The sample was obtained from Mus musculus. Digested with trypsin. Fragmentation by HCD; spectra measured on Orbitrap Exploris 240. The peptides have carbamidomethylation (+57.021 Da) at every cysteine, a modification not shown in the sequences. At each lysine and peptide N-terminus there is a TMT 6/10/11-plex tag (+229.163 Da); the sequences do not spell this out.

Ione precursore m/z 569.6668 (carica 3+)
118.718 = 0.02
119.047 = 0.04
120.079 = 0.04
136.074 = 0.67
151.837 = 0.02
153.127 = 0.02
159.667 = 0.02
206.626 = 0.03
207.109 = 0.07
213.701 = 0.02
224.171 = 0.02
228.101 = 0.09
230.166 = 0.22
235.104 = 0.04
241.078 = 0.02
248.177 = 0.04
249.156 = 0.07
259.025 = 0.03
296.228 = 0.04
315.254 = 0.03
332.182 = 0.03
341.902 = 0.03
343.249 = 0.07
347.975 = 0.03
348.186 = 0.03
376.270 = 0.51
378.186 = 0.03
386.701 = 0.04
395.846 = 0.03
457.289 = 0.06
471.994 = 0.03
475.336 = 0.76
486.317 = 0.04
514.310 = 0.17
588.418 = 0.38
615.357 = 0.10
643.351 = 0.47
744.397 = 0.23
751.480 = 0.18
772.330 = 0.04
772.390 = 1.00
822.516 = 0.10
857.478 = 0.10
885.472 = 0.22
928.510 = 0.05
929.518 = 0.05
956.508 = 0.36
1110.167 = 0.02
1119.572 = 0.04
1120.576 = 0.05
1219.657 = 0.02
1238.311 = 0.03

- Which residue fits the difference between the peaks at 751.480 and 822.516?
  Observed 71.036, residue mass 71.037, matched to alanine (A).

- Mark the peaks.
  Imm-Y (136.074), internal AY-28 (207.109), intact tag (230.166), internal AY (235.104), a1 (315.254), b1 (343.249), internal IAY (348.186), y1 (376.270), y2 (475.336), a3 (486.317), b3 (514.310), y3 (588.418), a4 (615.357), b4 (643.351), a5 (744.397), y4 (751.480), b5 (772.390), y5 (822.516), a6 (857.478), b6 (885.472), a7 (928.510), a7 iso1 (929.518), b7 (956.508), b8 (1119.572), b8 iso1 (1120.576)

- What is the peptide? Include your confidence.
  IGNEEIAYLVK
How sure: 98%
Alternative assignments: none

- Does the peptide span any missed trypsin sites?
  No.